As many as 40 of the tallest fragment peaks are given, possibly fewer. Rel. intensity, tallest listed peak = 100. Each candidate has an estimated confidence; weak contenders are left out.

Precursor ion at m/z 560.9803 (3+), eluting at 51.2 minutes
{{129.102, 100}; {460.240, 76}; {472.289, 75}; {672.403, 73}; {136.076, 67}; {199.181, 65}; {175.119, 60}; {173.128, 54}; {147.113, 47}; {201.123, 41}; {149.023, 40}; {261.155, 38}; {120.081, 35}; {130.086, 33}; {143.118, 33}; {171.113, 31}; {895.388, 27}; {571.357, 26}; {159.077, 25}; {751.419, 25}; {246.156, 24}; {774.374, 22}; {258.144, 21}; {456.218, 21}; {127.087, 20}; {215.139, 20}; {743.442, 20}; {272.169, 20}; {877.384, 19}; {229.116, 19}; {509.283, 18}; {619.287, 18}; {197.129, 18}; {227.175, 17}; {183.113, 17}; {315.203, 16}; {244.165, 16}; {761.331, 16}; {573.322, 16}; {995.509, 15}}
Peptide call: SATVLKEEHIIPSEK 0.90
Modifications: none
Molecular formula: C74H125N19O25
Theoretical neutral mass: 1679.9094 Da
Error: +5.7 ppm
Explained intensity: 25%
Cleavages seen: 5 of 14
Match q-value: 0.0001
Measured neutral mass: 1679.919 Da
Order not shown by the fragments: S1-A2, T3-H9, P12-E14
Matched peaks: y1-H2O = 129.102, y4 = 460.240, y1 = 147.113, y1-NH3 = 130.086, b2 = 159.077, y2-H2O = 258.144, y5 = 573.322, b9 = 995.509

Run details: Source organism: Schistosoma mansoni. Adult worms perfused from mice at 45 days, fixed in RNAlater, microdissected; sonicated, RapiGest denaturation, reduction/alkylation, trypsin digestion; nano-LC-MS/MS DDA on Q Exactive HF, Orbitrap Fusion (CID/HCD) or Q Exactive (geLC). The sample: material: male head; time: adult, 45 days after mouse infection; sex: male. Proteins were subjected to digestion with trypsin.